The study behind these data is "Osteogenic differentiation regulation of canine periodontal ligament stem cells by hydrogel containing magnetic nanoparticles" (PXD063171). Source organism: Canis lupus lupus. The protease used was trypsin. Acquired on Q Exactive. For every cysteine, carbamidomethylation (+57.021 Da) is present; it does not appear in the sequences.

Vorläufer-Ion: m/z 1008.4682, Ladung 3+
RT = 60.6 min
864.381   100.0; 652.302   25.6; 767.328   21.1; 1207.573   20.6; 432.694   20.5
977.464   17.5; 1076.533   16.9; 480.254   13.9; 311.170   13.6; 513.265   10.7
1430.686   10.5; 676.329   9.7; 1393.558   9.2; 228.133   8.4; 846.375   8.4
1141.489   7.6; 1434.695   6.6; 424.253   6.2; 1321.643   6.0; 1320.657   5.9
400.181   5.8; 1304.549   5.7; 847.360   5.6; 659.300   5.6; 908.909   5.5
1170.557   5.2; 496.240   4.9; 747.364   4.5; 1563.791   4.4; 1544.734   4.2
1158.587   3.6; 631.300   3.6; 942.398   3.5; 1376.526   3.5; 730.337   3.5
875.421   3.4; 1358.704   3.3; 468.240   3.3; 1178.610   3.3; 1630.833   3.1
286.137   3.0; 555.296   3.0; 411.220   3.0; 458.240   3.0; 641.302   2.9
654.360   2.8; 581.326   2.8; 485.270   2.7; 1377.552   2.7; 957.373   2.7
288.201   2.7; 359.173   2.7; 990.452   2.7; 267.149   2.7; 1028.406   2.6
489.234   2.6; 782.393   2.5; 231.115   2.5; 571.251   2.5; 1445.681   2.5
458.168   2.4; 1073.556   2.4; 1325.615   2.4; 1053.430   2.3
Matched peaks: int(LN) 228.133; int(MV) 231.115; b3 286.137; int(PVN) 311.170; int(NIM) 359.173; b4 400.181; int(PVNI) 424.253; y8²⁺ 432.694; int(VNIM) 458.240; y4 480.254; a5 485.270; y9²⁺ 489.234; b5-NH3 496.240; b5 513.265; int(PVNIM) 555.296; y6 652.302; int(PVNIMV) 654.360; b6-NH3 659.300; b6 676.329; b7-NH3 730.337; b7 747.364; y7 767.328; y8-H2O 846.375; y8-NH3 847.360; y8 864.381; b8 875.421; y9 977.464; b9 990.452; y10 1076.533; y11 1207.573; y12 1320.657; b13-NH3 1376.526; b13 1393.558; y13 1434.695; y15 1630.833
Matches:
#1 GDLNLYAQDADGCPVNIMVIPN[+0.9840]GDGTFR - 0.99
Mods: deamidation on N22
Chemical formula: C129H199N35O45S2
Theoretical neutral mass: 3022.3801 Da
Precursor mass error: +0.9 ppm
Share of listed intensity explained: 78%
Protein: Filamin C (FLNC, A0A8C0SKS1)
Neutral mass: 3022.383 Da
Order not fixed by the main ion series: G1-L3, A10-C13, P14-V15, G23-D24, G25-R28